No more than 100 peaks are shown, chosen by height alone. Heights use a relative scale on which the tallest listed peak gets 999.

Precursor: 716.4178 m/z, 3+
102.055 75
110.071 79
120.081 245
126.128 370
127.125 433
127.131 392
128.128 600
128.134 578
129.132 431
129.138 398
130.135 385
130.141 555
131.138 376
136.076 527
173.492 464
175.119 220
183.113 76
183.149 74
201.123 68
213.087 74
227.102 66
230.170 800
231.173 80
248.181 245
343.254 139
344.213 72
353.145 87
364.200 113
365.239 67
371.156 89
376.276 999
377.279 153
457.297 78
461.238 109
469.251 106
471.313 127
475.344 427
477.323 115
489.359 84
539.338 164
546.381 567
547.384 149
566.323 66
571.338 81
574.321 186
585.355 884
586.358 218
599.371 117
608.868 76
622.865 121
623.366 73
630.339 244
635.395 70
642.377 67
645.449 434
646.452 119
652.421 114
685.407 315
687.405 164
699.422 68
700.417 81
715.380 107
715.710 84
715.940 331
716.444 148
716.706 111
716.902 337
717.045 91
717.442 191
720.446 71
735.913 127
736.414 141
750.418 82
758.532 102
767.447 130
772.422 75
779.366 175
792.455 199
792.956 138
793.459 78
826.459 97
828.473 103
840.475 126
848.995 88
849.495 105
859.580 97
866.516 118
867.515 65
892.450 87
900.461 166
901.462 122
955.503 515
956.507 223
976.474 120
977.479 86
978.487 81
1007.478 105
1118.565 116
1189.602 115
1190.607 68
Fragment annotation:
  376.28 y1 +K[TMT6plex]
  475.34 y2 +V
  546.38 y3 +A
  645.45 y4 +V
  758.53 y5 +L
  859.58 y6 +T
  344.21 b1 +[TMT6plex]-N
  457.30 b2 +L
  585.36 b3 +Q
  826.46 b6 +PGS
  955.50 b7 +E
  1118.57 b8 +Y
  1189.60 b9 +A
  471.31 y7-NH3++
  371.16 internal PGSE
  102.06 imm. E
  136.08 imm. Y
  230.17 cleaved tag
  126.13 tag reporter
  127.13 tag reporter
  127.13 tag reporter
  128.13 tag reporter
  128.13 tag reporter
  129.13 tag reporter
  129.14 tag reporter
  130.14 tag reporter
  130.14 tag reporter
  131.14 tag reporter
  231.17 cleaved tag isotope
  377.28 y1 isotope
  547.38 y3 isotope
  586.36 b3 isotope
  646.45 y4 isotope
  956.51 b7 isotope
  1190.61 b9 isotope
Sequences that fit:
  [TMT6plex]-NLQPGSEYAVTLVAVK[TMT6plex] - almost certain
Chemical formula: C92[13C]8H165N21[15N]2O28
Theoretical neutral mass: 2146.2403 Da
Precursor mass error: -4.1 ppm
Matched intensity: 58%
Observed mass: 2146.232 Da

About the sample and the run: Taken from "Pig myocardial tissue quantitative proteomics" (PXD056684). Sample from Sus scrofa domesticus. Experimental condition: strain: Large White; material: myocardial tissue. For digestion, trypsin was used. Instrument: Orbitrap Fusion (fragmentation by HCD).